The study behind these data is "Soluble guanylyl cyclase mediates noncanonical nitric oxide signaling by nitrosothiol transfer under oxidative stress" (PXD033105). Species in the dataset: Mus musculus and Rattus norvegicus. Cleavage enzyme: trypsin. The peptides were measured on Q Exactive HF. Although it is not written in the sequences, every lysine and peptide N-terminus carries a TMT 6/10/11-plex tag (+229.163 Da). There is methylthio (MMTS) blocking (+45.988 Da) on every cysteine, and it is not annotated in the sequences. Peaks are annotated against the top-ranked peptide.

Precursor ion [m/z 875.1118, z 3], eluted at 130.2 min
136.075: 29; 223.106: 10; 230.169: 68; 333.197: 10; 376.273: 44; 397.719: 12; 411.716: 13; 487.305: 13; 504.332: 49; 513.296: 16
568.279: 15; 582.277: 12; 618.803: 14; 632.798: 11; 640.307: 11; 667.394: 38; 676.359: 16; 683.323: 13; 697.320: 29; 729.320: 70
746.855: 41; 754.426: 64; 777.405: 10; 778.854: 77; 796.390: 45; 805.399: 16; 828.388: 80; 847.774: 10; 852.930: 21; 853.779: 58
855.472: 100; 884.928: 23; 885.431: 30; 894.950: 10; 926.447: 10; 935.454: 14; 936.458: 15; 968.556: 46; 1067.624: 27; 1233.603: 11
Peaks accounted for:
136.075  Y immonium
230.169  tag ion
376.273  y1
411.716  b5(2+)
487.305  y2-NH3
504.332  y2
513.296  b3-NH3
667.394  y3
676.359  b4-NH3
729.320  b10(2+)
754.426  y4
778.854  b11(2+)
805.399  b5-NH3
828.388  b12(2+)
853.779  parent-CH4SO(3+)
855.472  y5
884.928  b13(2+)
885.431  b13(2+) isotope
926.447  b14-H2O(2+)
935.454  b14(2+)
968.556  y6
1067.624  y7
ID: SGRYEM[Oxidation]EETEVVITSYQK
Confidence: very strong, 99%
Close rivals: nothing close
Mods: oxidation on M6
Molecular formula: C108[13C]8H185N25[15N]2O39S
Intensity explained: 75%
Bond coverage: 9 of 17
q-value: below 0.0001
Protein's organism: Rattus norvegicus
Observed mass: 2622.314 Da